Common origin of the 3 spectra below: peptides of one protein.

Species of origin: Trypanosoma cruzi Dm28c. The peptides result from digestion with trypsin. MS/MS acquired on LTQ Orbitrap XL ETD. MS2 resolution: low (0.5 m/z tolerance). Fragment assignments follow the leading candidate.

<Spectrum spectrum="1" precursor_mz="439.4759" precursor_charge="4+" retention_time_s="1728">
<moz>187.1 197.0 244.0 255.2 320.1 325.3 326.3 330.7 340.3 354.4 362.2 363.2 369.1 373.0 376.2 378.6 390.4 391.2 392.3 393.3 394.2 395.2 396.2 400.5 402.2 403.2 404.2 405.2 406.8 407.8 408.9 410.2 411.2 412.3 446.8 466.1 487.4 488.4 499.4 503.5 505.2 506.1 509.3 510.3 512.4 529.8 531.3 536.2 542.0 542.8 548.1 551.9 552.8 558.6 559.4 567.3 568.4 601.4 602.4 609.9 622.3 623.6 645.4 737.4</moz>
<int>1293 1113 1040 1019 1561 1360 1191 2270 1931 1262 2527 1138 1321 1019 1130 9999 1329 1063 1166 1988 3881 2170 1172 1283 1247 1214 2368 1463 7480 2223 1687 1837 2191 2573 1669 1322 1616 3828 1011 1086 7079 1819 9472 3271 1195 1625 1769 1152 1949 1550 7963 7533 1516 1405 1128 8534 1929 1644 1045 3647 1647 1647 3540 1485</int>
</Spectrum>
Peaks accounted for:
362.2,y4
378.6,b10+++
406.8,y11+++
488.4,y9++
505.2,y14+++
509.3,y5
510.3,y5 13C
548.1,y15+++
567.3,b10++
609.9,y11++
622.3,y6
645.4,y12++
737.4,y7
Peptide: LKSHANETHDIFGTGK, confident

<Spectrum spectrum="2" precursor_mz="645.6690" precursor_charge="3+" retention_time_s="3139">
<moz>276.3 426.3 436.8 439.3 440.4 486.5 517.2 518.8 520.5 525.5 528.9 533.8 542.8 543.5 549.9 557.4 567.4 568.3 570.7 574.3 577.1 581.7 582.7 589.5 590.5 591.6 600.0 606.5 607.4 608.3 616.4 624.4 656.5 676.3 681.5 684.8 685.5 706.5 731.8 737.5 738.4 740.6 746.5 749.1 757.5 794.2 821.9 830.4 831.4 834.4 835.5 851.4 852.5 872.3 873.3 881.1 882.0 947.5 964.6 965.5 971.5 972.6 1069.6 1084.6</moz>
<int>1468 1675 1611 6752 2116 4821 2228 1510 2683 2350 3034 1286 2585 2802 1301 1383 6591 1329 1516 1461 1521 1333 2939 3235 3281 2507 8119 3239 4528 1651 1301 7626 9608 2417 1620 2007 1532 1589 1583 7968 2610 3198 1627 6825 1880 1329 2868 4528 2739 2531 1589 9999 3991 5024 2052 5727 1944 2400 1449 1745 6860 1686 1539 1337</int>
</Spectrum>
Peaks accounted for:
276.3,y2
426.3,y7++
436.8,b8++
439.3,y3
440.4,y3 13C
486.5,b9++
542.8,b10++
557.4,b5
567.4,y4
568.3,y4 13C
600.0,b11++
624.4,y5
656.5,b12++
684.8,b13++
737.5,y6
738.4,y6 13C
749.1,b14++
757.5,b7
830.4,b15++
834.4,y7-NH3
835.5,y7-NH3 13C
851.4,y7
852.5,y7 13C
872.3,b8
873.3,b8 13C
881.1,b16++
964.6,y8
971.5,b9
972.6,b9 13C
1084.6,b10
Peptide: NKANESLDVLNLGQYTR, confident

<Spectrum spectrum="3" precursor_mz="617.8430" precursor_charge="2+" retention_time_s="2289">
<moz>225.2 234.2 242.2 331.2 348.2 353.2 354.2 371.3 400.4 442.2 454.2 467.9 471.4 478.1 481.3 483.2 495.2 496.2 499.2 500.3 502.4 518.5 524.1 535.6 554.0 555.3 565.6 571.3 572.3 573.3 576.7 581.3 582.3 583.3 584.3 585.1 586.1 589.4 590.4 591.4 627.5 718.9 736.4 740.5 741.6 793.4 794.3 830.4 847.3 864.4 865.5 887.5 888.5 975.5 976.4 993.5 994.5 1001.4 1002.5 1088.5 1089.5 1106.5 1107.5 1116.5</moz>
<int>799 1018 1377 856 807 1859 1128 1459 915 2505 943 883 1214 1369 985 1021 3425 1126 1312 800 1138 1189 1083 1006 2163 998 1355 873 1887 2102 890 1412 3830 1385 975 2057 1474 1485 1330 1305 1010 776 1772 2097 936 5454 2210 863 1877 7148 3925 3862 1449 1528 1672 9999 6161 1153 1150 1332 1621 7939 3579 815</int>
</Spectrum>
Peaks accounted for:
225.2,b2-NH3
234.2,y2
242.2,b2
348.2,y3
353.2,b3-H2O
371.3,b3
442.2,b4
478.1,y4-NH3
481.3,b5-H2O
495.2,y4
496.2,y4 13C
499.2,b5
736.4,y6
740.5,b7
741.6,b7 13C
793.4,y7
794.3,y7 13C
847.3,y8-NH3
864.4,y8
865.5,y8 13C
887.5,b8
888.5,b8 13C
975.5,y9-H2O
976.4,y9-NH3
993.5,y9
994.5,y9 13C
1001.4,b9
1088.5,b10
1089.5,y10-NH3
1106.5,y10
1107.5,y10 13C
Peptide: KLEAGQLFNSK, confident

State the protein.
Flagellum targeting protein kharon1 (TCDM_03483, V5B3K7).

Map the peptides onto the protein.
NKANESLDVLNLGQYTR (225-241), LKSHANETHDIFGTGK (274-289), KLEAGQLFNSK (370-380).

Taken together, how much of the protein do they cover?
11%, that is 44 of 405 residues.